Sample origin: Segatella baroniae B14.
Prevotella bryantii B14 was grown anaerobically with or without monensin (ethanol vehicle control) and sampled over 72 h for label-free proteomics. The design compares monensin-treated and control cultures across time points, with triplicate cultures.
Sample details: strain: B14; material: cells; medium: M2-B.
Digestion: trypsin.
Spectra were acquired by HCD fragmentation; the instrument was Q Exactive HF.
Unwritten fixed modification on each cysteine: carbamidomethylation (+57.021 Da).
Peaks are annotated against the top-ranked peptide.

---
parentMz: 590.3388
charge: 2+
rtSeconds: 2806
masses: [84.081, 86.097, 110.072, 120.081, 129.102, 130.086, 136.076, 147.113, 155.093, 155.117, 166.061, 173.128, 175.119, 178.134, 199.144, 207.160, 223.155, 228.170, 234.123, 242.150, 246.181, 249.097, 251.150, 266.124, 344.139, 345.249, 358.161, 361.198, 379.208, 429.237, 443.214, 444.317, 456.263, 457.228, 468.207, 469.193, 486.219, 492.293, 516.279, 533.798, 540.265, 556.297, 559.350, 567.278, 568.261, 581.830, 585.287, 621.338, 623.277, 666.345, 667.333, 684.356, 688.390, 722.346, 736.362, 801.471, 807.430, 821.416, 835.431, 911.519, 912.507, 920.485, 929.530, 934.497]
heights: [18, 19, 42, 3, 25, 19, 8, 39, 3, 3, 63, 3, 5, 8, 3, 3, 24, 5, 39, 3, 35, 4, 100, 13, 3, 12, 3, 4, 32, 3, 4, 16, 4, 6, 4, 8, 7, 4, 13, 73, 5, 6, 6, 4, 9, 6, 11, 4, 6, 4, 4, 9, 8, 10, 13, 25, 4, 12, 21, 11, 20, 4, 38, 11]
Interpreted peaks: y(1) +K = 147.113; y(2) +V = 246.181; y(3) +V = 345.249; y(4) +V = 444.317; y(5) +D = 559.350; y(6) +E = 688.390; y(7) +L = 801.471; y(8) +Q = 929.530; y(9)++ +H = 533.798; b(2) +IH = 251.150; b(3) +Q = 379.208; b(4) +L = 492.293; b(5) +E = 621.338; b(6) +D = 736.362; b(7) +V = 835.431; b(8) +V = 934.497; y(1)-H2O = 129.102; y(1)-NH3 = 130.086; y(2)-H2O = 228.170; y(8)-H2O = 911.519; y(8)-NH3 = 912.507; y(8)-H2O++ = 456.263; b(3)-H2O = 361.198; a(2) = 223.155; a(7) = 807.430; precursor-NH3++ = 581.830; int. VV = 199.144; int. QL = 242.150; int. HQ = 266.124; int. LED = 358.161; int. EDVV = 443.214; int. LEDV = 457.228; int. QLED = 486.219; immonium K-NH3 = 84.081; immonium L/I = 86.097; immonium H = 110.072
Possible peptides:
1. IHQLEDVVVK: very strong
Mods: none
Matched intensity: 73%
Precursor neutral mass: 1178.663 Da